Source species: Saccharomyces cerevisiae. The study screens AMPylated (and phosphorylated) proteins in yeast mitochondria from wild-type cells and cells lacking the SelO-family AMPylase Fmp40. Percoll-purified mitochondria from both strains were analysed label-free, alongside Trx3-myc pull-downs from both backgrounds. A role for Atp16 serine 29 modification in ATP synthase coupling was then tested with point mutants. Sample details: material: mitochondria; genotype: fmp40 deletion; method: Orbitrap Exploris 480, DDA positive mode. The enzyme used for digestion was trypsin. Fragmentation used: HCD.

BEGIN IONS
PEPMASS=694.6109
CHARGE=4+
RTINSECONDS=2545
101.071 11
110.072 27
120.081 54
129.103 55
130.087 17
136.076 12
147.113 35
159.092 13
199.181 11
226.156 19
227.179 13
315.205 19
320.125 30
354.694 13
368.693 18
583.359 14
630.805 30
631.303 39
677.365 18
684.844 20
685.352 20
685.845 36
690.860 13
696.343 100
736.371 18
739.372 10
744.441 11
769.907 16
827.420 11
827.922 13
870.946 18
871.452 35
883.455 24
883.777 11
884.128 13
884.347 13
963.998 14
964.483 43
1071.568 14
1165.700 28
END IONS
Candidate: KPNATSHIWSDFTTRPSSLSIQSSK (0.90)
Modifications: none
Calculated mass: 2774.3988 Da
Explained intensity: 40%
Cleavages seen: 7 of 24
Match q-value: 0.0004
Protein match: Large ribosomal subunit protein mL38 (MRPL35, Q06678)
Position in protein: 14-38
Termini: one end was not made by the enzyme
Labelled peaks:
y1: 147.113
y14²⁺: 769.907
y15²⁺: 827.420
y16²⁺: 870.946
y17²⁺: 963.998
b2: 226.156
b7: 736.371
b7²⁺: 368.693
y1-H2O: 129.103
y1-NH3: 130.087
imm Q: 101.071
imm H: 110.072
imm F: 120.081
imm W: 159.092
y15²⁺ isotope: 827.922
y16²⁺ isotope: 871.452